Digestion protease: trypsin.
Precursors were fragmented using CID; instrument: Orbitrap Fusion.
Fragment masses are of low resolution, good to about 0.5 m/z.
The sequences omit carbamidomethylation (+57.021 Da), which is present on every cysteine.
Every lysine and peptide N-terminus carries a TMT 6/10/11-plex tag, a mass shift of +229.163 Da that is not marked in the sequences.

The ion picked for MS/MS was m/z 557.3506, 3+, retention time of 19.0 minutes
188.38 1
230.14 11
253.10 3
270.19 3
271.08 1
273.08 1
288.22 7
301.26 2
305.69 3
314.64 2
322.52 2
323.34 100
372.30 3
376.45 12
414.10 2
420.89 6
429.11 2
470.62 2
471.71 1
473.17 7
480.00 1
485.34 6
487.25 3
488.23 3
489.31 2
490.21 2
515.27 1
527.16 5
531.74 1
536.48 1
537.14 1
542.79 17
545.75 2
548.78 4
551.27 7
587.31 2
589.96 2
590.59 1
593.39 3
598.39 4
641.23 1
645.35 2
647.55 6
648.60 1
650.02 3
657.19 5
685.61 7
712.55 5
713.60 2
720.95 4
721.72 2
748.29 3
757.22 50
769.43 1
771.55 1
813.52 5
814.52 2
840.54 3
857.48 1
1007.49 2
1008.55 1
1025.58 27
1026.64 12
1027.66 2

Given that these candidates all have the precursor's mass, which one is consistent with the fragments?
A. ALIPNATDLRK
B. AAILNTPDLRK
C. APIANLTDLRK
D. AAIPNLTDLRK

Select B (AAILNTPDLRK). The matched b and y ions number 10 for A, 19 for B, 9 for C and 13 for D.

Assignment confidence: confident
Annotation:
* 323.34 = y3^2+
* 1025.58 = b8
* 376.45 = y1
* 1026.64 = b8 iso1
* 685.61 = y10^2+
* 485.34 = b3
* 712.55 = b5
* 813.52 = b6
* 598.39 = b4
* 372.30 = b2
* 840.54 = y5-NH3
* 650.02 = y9^2+
* 593.39 = y8^2+
* 301.26 = b1
* 814.52 = b6 iso1
* 713.60 = b5 iso1